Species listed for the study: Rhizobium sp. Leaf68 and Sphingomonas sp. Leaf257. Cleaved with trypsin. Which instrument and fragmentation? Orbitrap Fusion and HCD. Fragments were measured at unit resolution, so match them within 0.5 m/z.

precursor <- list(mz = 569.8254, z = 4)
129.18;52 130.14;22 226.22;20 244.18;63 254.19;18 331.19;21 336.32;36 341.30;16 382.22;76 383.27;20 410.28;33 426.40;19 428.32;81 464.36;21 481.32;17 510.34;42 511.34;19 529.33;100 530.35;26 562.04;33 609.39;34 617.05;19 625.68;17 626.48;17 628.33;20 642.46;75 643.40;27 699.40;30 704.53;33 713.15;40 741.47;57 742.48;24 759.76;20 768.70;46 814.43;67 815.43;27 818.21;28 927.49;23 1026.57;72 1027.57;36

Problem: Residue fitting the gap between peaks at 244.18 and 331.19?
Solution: The residue matching the gap of 87.01 is serine (S), residue mass 87.03.

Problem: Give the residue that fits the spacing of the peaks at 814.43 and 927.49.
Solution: The peaks are 113.06 apart, matching leucine or isoleucine (L/I) with residue mass 113.08.

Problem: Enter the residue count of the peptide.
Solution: It has 21 residues.

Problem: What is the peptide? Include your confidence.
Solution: GIRDWADLVKPGVQVITPSPK
Confidence: very high

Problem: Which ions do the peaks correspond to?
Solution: y5 = 529.33; y4 = 428.32; y6 = 642.46; b9 = 1026.57; b7 = 814.43; y2 = 244.18; y7 = 741.47; y1-H2O = 129.18; b14^2 = 768.70; b9 13C = 1027.57; y11^2 = 562.04; b13^2 = 704.53; b6 = 699.40; b15^2 = 818.21; y6 13C = 643.40; b7 13C = 815.43; y5 13C = 530.35; y7 13C = 742.48; b8 = 927.49; y3 = 331.19; b8^2 = 464.36; y2-H2O = 226.22; b5 = 628.33; y12-H2O^2 or b17^3 = 617.05